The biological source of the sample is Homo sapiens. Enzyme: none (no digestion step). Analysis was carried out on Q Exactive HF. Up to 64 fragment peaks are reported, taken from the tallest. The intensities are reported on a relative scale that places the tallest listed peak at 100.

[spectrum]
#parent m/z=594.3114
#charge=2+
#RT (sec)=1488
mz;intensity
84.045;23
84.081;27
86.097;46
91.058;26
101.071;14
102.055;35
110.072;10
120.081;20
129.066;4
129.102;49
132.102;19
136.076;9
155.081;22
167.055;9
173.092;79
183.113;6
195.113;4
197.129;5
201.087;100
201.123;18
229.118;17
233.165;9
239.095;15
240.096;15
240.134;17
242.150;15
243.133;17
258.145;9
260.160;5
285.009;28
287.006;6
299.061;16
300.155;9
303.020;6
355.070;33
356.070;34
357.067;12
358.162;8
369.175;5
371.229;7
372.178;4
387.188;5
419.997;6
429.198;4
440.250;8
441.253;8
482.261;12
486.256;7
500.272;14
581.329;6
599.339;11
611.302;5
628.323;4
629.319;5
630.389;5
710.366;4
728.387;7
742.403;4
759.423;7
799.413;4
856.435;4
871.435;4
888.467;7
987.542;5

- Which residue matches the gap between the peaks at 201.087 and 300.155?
  A difference of 99.068 is observed; it matches valine (V), residue mass 99.068.

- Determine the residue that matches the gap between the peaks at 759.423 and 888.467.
  The observed gap, 129.044, agrees with the residue mass of glutamate (E), 129.043.

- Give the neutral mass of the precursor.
  1186.608 Da [(m/z − 1.00728) × 2].

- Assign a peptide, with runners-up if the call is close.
  AEVEEKIEQL
Conf.: high, 99%

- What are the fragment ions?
  132.102 = y1 | 260.160 = y2 | 759.423 = y6 | 888.467 = y7 | 987.542 = y8 | 201.087 = b2 | 300.155 = b3 | 429.198 = b4 | 799.413 = b7 | 242.150 = y2-18 | 243.133 = y2-17 | 372.178 = y3-17 | 742.403 = y6-17 | 871.435 = y7-17 | 173.092 = a2 | 358.162 = internal-EVE | 369.175 = internal-EEK-18 | 371.229 = internal-EKI | 387.188 = internal-EEK | 486.256 = internal-VEEK | 500.272 = internal-EEKI | 84.045 = Imm-E-18 | 84.081 = Imm-K-17 | 86.097 = Imm-L/I | 101.071 = Imm-Q | 102.055 = Imm-E

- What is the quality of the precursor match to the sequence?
  m/z calculated: 594.3113. Resulting error: +0.1 ppm.

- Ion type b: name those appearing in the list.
  b2, b3, b4 and b7.

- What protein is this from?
  Sorting nexin-1 (SNX1, Q13596), residues 371 to 380.